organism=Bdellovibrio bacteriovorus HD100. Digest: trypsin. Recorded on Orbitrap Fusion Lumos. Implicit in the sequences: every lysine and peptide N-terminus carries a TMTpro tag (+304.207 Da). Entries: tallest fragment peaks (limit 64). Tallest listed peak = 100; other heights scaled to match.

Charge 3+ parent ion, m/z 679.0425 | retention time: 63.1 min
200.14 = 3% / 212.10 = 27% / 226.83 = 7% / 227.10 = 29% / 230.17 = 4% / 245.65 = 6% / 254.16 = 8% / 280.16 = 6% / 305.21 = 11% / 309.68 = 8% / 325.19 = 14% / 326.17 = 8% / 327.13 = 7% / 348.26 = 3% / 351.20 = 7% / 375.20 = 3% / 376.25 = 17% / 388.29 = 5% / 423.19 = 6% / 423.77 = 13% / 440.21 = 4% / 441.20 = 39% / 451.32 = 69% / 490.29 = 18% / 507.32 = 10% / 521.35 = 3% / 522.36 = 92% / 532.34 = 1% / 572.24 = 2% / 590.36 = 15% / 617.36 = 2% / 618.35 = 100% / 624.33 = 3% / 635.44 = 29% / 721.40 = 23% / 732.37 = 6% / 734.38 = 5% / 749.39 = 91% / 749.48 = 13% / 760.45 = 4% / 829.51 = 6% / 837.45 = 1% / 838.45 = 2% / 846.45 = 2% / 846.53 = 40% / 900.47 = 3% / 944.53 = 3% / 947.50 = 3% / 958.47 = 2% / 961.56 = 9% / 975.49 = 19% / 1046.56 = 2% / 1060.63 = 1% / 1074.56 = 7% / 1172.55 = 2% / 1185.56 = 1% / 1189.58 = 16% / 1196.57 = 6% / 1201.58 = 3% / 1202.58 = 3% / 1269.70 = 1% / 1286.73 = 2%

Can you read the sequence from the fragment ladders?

Precursor: m/z 679.0425; charge: 3+; neutral mass: 2034.106 Da.

Starting from water plus a proton (19.018), the y series reads from the C-terminus:
y1 451.32: +432.30 = K(+304.21)
y2 522.36: +71.04 = A
y3 635.44: +113.08 = L/I
y4 749.48: +114.04 = N
y5 846.53: +97.05 = P
y6 961.56: +115.03 = D
y7 1060.63: +99.07 = V
y9 1286.73: +226.10 = possibly E + P (order not shown)
The whole peptide (MH+) lies 748.38 above the last y ion, matching a gap of unknown composition

Here is the b series, read from the N-terminus and starting from a proton (1.007):
b1 376.25: +375.24 = A with the terminal +304.21
b2 490.29: +114.04 = N
b3 618.35: +128.06 = Q
b4 749.39: +131.04 = M
b5 846.45: +97.06 = P
b6 975.49: +129.04 = E
b7 1074.56: +99.07 = V
b8 1189.58: +115.02 = D

The match is ANQMPEVDPNLAK (calculated mass 2034.107 Da). The steps do not tell L from I, so the letters chosen there are not shown by the ladders.

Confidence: 99%
Identified fragments: 212.10 int(PN), 227.10 int(PE), 305.21 cleaved tag, 325.19 int(PNL), 326.17 int(PEV), 327.13 int(DPN), 348.26 a1, 376.25 b1, 423.77 y5++, 440.21 int(DPNL), 441.20 int(PEVD), 451.32 y1, 490.29 b2, 522.36 y2, 590.36 a3, 618.35 b3, 635.44 y3, 721.40 a4, 732.37 b4-NH3, 749.39 b4, 749.48 y4, 829.51 y5-NH3, 846.45 b5, 846.53 y5, 944.53 y6-NH3, 947.50 a6, 958.47 b6-NH3, 961.56 y6, 975.49 b6, 1046.56 a7, 1060.63 y7, 1074.56 b7, 1172.55 b8-NH3, 1189.58 b8, 1269.70 y9-NH3, 1286.73 y9